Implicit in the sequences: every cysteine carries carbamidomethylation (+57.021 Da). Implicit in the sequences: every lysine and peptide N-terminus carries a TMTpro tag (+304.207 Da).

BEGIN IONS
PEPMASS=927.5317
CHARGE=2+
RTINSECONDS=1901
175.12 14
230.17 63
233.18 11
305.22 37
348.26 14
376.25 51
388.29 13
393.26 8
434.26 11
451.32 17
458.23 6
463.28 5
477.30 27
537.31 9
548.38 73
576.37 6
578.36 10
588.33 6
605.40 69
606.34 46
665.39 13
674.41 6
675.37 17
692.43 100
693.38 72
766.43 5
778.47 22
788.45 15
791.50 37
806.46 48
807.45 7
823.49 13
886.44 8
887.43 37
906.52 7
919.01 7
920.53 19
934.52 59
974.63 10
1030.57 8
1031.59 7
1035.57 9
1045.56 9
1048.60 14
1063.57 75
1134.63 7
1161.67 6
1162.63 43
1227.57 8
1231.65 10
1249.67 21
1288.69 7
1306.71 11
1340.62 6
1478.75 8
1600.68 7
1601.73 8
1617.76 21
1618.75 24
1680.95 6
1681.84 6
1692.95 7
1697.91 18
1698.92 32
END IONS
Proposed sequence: ATESLQEVSGPK (secure)
Modified residues: only the fixed ones; Chemical formula: C68[13C]14H138N16[15N]4O27; Monoisotopic mass: 1853.0391 Da; Share of listed intensity explained: 71%; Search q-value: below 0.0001; Protein: Oxidation resistance protein 1 (Oxr1, Q4KMM3); Taxon: Mus musculus; Precursor neutral mass: 1853.049 Da; Order taken from the database: none
Explained peaks: 305.22 [cleaved tag], 348.26 [a1], 376.25 [b1], 451.32 [y1], 458.23 [internal-ESLQ], 477.30 [b2], 548.38 [y2], 578.36 [a3], 588.33 [b3-18], 605.40 [y3], 606.34 [b3], 674.41 [y4-18], 675.37 [b4-18], 692.43 [y4], 693.38 [b4], 778.47 [a5], 788.45 [b5-18], 791.50 [y5], 806.46 [b5], 906.52 [a6], 919.01 [parent-17^2], 920.53 [y6], 934.52 [b6], 1035.57 [a7], 1045.56 [b7-18], 1048.60 [y7], 1063.57 [b7], 1161.67 [y8], 1162.63 [b8], 1231.65 [b9-18], 1249.67 [b9], 1288.69 [b10-18], 1306.71 [b10]

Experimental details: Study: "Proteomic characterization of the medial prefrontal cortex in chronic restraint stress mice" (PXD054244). Taxonomy: Mus musculus. Proteolysis was carried out with trypsin. Instrument = Orbitrap Fusion Lumos.